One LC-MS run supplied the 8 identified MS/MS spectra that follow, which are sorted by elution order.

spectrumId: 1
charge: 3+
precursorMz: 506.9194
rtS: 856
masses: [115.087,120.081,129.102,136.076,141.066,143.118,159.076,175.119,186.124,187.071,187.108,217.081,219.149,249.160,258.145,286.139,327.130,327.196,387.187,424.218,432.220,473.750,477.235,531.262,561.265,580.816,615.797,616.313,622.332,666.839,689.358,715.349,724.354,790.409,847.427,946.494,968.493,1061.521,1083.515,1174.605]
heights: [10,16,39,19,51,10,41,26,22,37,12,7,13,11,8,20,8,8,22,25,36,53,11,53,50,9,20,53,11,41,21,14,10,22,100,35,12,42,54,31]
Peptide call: ADTGIDVGTKEGAER 99%
Theoretical neutral mass: 1517.7322 Da
Bond coverage: 12 of 14
Peak identities:
m/z 847.43: y8
m/z 616.31: y12^2+
m/z 473.75: y9^2+
m/z 531.26: y10^2+
m/z 561.27: y5
m/z 1061.52: y10
m/z 159.08: a2
m/z 666.84: y13^2+
m/z 187.07: b2
m/z 432.22: y4
m/z 946.49: y9
m/z 1174.61: y11
m/z 175.12: y1
m/z 424.22: y8^2+
m/z 790.41: y7
m/z 387.19: int DTGI
m/z 689.36: y6
m/z 286.14: int GID
m/z 715.35: y14-H2O^2+
m/z 724.35: y14^2+
m/z 327.13: b4-H2O
m/z 258.15: int KE
m/z 217.08: int DT

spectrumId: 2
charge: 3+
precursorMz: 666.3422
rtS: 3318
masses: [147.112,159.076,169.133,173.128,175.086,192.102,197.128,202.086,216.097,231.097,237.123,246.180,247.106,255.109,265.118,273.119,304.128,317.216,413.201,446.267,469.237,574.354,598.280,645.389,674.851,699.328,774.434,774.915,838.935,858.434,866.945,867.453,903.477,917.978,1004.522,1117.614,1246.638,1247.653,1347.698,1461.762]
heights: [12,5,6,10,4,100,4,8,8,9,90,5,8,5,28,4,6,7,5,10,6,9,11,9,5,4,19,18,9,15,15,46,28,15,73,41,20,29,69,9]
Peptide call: YTGGASLTEITEEAKEAVK 99%
Theoretical neutral mass: 1996.0001 Da
Bond coverage: 13 of 18
From protein: protein disulfide-isomerase (SMACR_02589, A0A8S8ZYZ5)
Protein positions: 222-240
Peak identities:
m/z 237.12: a2
m/z 1004.52: y9
m/z 1347.70: y12
m/z 1117.61: y10
m/z 265.12: b2
m/z 903.48: y8
m/z 1246.64: y11
m/z 774.43: y7
m/z 858.43: y17-NH3^2+
m/z 866.95: y17^2+
m/z 147.11: y1
m/z 446.27: y4
m/z 231.10: int TE
m/z 645.39: y6
m/z 574.35: y5
m/z 247.11: b2-H2O
m/z 216.10: int TGG
m/z 317.22: y3
m/z 304.13: b3-H2O
m/z 159.08: int TG
m/z 246.18: y2
m/z 273.12: int GGAS

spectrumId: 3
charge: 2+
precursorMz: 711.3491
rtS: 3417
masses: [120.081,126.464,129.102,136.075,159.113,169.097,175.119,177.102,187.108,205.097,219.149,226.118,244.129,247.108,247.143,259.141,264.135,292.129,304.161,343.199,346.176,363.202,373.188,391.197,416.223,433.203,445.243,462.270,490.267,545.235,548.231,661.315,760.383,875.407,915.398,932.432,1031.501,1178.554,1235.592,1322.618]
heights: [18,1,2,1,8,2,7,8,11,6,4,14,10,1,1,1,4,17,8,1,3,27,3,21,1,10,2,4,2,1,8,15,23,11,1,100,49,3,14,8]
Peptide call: VSGFVGDVLDEER 99%
Theoretical neutral mass: 1420.6834 Da
Bond coverage: 12 of 12
From protein: Eukaryotic translation initiation factor 3 subunit F (SMACR_02708, A0A8S9A052)
Protein positions: 236-248
Peak identities:
m/z 932.43: y8
m/z 1031.50: y9
m/z 363.20: a4
m/z 760.38: y6
m/z 391.20: b4
m/z 120.08: imm F
m/z 292.13: int SGF
m/z 661.32: y5
m/z 226.12: b3-H2O
m/z 1235.59: y11
m/z 875.41: y7
m/z 187.11: b2
m/z 244.13: b3
m/z 433.20: y3
m/z 304.16: y2
m/z 548.23: y4
m/z 1322.62: y12
m/z 159.11: a2
m/z 177.10: int GF-CO
m/z 175.12: y1
m/z 205.10: int GF
m/z 219.15: int FV-CO
m/z 462.27: a5
m/z 373.19: b4-H2O
m/z 169.10: b2-H2O
m/z 490.27: b5
m/z 915.40: y8-NH3
m/z 247.14: int FV

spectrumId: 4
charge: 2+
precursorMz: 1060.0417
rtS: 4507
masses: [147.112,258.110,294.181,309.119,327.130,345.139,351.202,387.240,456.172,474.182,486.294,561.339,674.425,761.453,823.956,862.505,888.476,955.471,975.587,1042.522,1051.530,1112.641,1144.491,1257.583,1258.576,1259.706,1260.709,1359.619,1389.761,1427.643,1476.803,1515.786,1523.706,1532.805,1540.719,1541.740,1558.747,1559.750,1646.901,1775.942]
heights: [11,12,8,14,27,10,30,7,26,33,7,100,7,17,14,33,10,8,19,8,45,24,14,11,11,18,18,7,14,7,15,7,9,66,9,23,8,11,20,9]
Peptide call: ESQEIGSEFHLTSLPLGFK 99%
Theoretical neutral mass: 2118.0633 Da
Bond coverage: 13 of 18
From protein: Uncharacterized protein (SMACR_05570, A0A8S8ZFM4)
Protein positions: 31-49
Peak identities:
m/z 561.34: y5
m/z 1532.81: y14
m/z 1051.53: precursor-NH3^2+
m/z 474.18: b4
m/z 862.51: y8
m/z 351.20: y3
m/z 327.13: b3-H2O
m/z 456.17: b4-H2O
m/z 1112.64: y10
m/z 975.59: y9
m/z 1260.71: y11 isotope
m/z 1259.71: y11
m/z 761.45: y7
m/z 1144.49: b10
m/z 258.11: int QE
m/z 1258.58: b11 isotope
m/z 1257.58: b11
m/z 147.11: y1
m/z 1559.75: b14 isotope
m/z 345.14: b3
m/z 1540.72: b14-H2O
m/z 294.18: y2
m/z 1558.75: b14
m/z 1515.79: y14-NH3
m/z 1427.64: b13-H2O
m/z 674.43: y6

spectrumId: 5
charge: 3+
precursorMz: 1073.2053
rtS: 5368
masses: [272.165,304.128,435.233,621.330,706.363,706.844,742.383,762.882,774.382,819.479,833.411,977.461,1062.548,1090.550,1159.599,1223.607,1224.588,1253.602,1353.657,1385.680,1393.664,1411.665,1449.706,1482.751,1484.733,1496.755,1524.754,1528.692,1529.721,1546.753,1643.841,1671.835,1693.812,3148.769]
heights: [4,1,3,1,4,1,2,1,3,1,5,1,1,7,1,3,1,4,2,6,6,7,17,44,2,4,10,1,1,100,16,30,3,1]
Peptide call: TSYRLPDGSIYTGLFPPEGAEM(+15.99)LGTLYPR 90%
Theoretical neutral mass: 3216.5802 Da
Bond coverage: 12 of 28
From protein: Glucose-methanol-choline oxidoreductase N-terminal domain-containing protein (SMACR_05626, A0A8S8ZNN4)
Protein positions: 101-129
Peak identities:
m/z 1546.75: y14
m/z 1482.75: y14-CH4SO
m/z 1671.84: b15
m/z 1449.71: y13
m/z 1643.84: a15
m/z 1524.75: b14
m/z 1090.55: b10
m/z 1411.67: b13
m/z 1393.66: b13-H2O
m/z 833.41: b7
m/z 1253.60: b11
m/z 1223.61: y11
m/z 435.23: y3
m/z 1693.81: y15
m/z 1159.60: y11-CH4SO
m/z 1062.55: a10
m/z 977.46: b9
m/z 762.88: b14^2+
m/z 1529.72: y14-NH3
m/z 621.33: b5
m/z 819.48: y7

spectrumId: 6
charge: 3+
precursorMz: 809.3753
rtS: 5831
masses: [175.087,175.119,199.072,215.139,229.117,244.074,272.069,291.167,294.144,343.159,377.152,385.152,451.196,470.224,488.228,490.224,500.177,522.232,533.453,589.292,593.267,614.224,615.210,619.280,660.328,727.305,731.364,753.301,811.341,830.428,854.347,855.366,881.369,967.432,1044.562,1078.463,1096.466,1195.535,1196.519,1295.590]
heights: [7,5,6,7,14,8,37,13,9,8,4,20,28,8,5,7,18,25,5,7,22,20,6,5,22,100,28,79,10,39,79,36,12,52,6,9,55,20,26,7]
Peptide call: QC(+57.02)LDNLTASEVVELTC(+57.02)AAC(+57.02)GSK 90%
Theoretical neutral mass: 2425.0923 Da
Bond coverage: 9 of 21
From protein: Ubiquitin carboxyl-terminal hydrolase (SMACR_09023, A0A8S8ZXH7)
Protein positions: 490-511
Peak identities:
m/z 727.31: b6-NH3
m/z 854.35: y8
m/z 753.30: y7
m/z 1096.47: y10
m/z 967.43: y9
m/z 272.07: b2-NH3
m/z 451.20: y4
m/z 522.23: y5
m/z 593.27: y6
m/z 385.15: b3-NH3
m/z 614.22: b5-NH3
m/z 1195.54: y11
m/z 500.18: b4-NH3
m/z 229.12: int LD
m/z 291.17: y3
m/z 1078.46: y10-H2O
m/z 343.16: int LDN
m/z 215.14: int LT
m/z 377.15: y7^2+

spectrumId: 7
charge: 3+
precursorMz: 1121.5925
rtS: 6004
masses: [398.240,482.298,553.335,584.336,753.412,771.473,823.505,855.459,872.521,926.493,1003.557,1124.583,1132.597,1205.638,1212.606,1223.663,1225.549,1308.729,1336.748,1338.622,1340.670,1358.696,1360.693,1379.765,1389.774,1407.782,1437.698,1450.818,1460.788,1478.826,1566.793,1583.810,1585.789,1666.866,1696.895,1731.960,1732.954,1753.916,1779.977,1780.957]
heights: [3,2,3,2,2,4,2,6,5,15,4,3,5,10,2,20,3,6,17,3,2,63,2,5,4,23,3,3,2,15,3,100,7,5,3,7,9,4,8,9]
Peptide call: KEGGVLGDVAPTVLAAMGLPQPEEMTGQNLLVK 99%
Theoretical neutral mass: 3361.7625 Da
Bond coverage: 15 of 32
From protein: 2,3-bisphosphoglycerate-independent phosphoglycerate mutase (SMACR_03693, A0A8S9A4J1)
Protein positions: 486-518
Peak identities:
m/z 1583.81: y14
m/z 1358.70: y12
m/z 1407.78: b15
m/z 1223.66: b13
m/z 1336.75: b14
m/z 926.49: b10
m/z 1478.83: b16
m/z 1779.98: b19
m/z 855.46: b9
m/z 872.52: y8
m/z 1132.60: y10
m/z 771.47: y7
m/z 1003.56: y9
m/z 1389.77: b15-H2O
m/z 1753.92: y16
m/z 1696.90: y15
m/z 1450.82: a16
m/z 553.34: int PTVLAA
m/z 1566.79: y14-NH3
m/z 1437.70: b29-NH3^2+
m/z 584.34: b6
m/z 482.30: int PTVLA

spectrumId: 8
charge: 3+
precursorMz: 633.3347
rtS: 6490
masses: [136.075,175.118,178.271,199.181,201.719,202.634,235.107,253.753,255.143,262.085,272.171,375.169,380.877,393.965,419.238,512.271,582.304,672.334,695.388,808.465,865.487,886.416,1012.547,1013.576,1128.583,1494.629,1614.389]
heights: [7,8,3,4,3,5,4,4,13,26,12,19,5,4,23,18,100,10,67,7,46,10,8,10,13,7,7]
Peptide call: NM(+15.99)LPSLVDFGLIYFPR 99%
Theoretical neutral mass: 1896.9808 Da
Bond coverage: 11 of 15
From protein: RNA polymerase II transcription factor B subunit 2 (SMACR_00733, A0A8S9A1R6)
Protein positions: 265-280
Peak identities:
m/z 582.30: y4
m/z 695.39: y5
m/z 865.49: y7
m/z 262.09: b2
m/z 419.24: y3
m/z 375.17: b3
m/z 512.27: int PSLVD
m/z 255.14: y2-NH3
m/z 272.17: y2
m/z 672.33: b6
m/z 1012.55: y8
m/z 175.12: y1
m/z 808.47: y6
m/z 136.08: imm Y

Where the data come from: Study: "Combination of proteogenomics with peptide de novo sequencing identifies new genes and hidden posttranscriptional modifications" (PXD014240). This sample is of Sordaria macrospora origin. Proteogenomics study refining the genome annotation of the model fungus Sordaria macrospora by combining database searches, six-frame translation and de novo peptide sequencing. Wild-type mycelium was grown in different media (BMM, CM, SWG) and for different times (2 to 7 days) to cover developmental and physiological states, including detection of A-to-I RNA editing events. The sample: strain: R19027 (wild type); genotype: wild type; genome: PRJNA391581; material: mycelium; time: 7 days; medium: BMM liquid medium; method: trypsin digestion, pH 8. Digestion was done with trypsin.